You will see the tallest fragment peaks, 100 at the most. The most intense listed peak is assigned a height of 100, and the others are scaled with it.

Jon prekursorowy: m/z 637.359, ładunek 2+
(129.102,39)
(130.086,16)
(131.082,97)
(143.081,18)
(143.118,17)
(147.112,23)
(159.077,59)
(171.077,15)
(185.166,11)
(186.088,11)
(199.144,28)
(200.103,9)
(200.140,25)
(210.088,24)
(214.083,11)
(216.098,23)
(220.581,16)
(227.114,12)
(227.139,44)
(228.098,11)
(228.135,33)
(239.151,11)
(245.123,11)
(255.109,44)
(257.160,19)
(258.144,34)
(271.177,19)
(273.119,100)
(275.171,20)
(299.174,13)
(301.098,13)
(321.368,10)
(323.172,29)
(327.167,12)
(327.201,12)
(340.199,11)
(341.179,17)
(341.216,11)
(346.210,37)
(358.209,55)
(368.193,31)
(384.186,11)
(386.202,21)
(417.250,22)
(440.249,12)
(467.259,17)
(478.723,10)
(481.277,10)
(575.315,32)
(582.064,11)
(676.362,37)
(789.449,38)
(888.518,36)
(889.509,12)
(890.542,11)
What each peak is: [(273.119, "b4"), (131.082, "a2"), (159.077, "b2"), (358.209, "a5"), (255.109, "b4-H2O"), (129.102, "y1-H2O"), (789.449, "y8"), (346.210, "y3"), (676.362, "y7"), (888.518, "y9"), (258.144, "y2-NH3"), (228.135, "internal-GGI"), (575.315, "y6"), (368.193, "b5-H2O"), (147.112, "y1"), (216.098, "b3"), (417.250, "y4"), (386.202, "b5"), (275.171, "y2"), (257.160, "y2-H2O"), (143.081, "internal-AA"), (467.259, "b6-H2O"), (130.086, "y1-NH3"), (327.201, "internal-GGIV"), (245.123, "a4"), (186.088, "internal-AGG"), (200.103, "internal-AQ")]
Potential peptides: {"SAGGIVLTGTAAQK": 0.99}
Mods: none
Monoisotopic mass: 1272.7038 Da
Bonds covered: 11 of 13
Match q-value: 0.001
Measured neutral mass: 1272.703 Da
Residues whose order the peaks leave open: S1-A2, G9-T10

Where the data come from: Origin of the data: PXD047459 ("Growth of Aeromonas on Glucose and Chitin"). Organisms in this study: Aeromonas bestiarum and Aeromonas rivuli. Conditions of this sample: strain: DSM 13956; material: culture supernatant (secretome); medium: M9 minimal medium with amorphous chitin 0.5 g/L. The digestion used trypsin. Mass spectrometer: Q Exactive HF. Fragmentation method: HCD.